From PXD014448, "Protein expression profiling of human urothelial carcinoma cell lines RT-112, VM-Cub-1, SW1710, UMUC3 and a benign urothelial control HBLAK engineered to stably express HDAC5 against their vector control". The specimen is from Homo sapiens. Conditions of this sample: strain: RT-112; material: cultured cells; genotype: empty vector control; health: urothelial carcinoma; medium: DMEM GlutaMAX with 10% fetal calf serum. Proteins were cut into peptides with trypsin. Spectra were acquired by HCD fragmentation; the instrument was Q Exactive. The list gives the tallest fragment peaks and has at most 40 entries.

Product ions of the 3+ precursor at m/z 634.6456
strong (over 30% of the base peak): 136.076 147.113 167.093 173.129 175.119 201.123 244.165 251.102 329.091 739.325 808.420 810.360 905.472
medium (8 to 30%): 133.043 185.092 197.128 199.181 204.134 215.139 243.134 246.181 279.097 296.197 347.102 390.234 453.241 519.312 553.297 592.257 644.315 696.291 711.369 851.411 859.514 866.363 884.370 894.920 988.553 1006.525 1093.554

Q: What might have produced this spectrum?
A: LSLEGDH(cam)STPPSAYGSVK (fairly high)

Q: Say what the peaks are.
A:
m/z 136.076: immonium Y
m/z 147.113: y1
m/z 173.129: a2
m/z 185.092: internal-PS
m/z 201.123: b2
m/z 215.139: internal-LE-CO
m/z 243.134: internal-LE
m/z 246.181: y2
m/z 296.197: b3-H2O
m/z 390.234: y4
m/z 453.241: y9^2
m/z 553.297: y5
m/z 644.315: y12^2
m/z 711.369: y7
m/z 808.420: y8
m/z 851.411: y16^2
m/z 894.920: y17^2
m/z 905.472: y9
m/z 1006.525: y10
m/z 1093.554: y11

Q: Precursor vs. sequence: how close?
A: Taking 634.6462 as the calculated m/z, the error equals -0.9 ppm.